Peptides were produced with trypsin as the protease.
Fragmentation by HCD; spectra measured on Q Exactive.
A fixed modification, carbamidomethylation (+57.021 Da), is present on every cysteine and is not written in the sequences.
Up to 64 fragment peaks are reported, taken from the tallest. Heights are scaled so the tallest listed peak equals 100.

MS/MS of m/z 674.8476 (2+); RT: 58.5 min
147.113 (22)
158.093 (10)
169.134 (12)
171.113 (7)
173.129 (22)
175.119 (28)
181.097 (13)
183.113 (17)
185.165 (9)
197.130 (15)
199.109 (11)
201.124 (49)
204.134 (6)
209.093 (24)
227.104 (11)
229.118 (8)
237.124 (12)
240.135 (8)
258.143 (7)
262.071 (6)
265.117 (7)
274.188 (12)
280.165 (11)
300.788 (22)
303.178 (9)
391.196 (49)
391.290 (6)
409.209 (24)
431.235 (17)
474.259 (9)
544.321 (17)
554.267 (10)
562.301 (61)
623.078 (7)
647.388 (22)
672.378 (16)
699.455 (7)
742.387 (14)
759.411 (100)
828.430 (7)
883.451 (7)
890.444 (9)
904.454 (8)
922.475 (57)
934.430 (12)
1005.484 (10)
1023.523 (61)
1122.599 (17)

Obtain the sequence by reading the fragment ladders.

The neutral mass is 1347.681 Da for the 2+ precursor at m/z 674.8476.

From the C-terminus, the y series, with water plus one proton (19.018) as its origin:
y1 175.119: +156.101 = R
y2 303.178: +128.059 = Q
y3 431.235: +128.057 = Q
y4 544.321: +113.086 = L/I
y5 672.378: +128.057 = Q
y6 759.411: +87.033 = S
y7 922.475: +163.064 = Y
y8 1023.523: +101.048 = T
y9 1122.599: +99.076 = V
How far from the last y ion to MH+? 226.09 = tentatively E + P, order unknown

That gives <226.09>VTYSQLQQR; these steps do not settle the rest. L stands for leucine or isoleucine, which have the same mass.

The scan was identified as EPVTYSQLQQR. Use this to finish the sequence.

The gap of 226.09 is EP, calculated 226.095.
Peptide mass: 1347.678 Da (calculated).

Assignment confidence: 99%
Labelled peaks: [(759.41, "y6"), (1023.52, "y8"), (922.48, "y7"), (201.12, "VT internal"), (175.12, "y1"), (209.09, "b2-H2O"), (409.21, "b4-H2O"), (173.13, "VT-CO internal"), (183.11, "VT-H2O internal"), (431.24, "y3"), (544.32, "y4"), (1122.60, "y9"), (672.38, "y5"), (197.13, "PV internal"), (742.39, "y6-NH3"), (237.12, "TY-CO internal"), (169.13, "PV-CO internal"), (199.11, "a2"), (227.10, "b2"), (158.09, "y1-NH3"), (303.18, "y2"), (265.12, "TY internal")]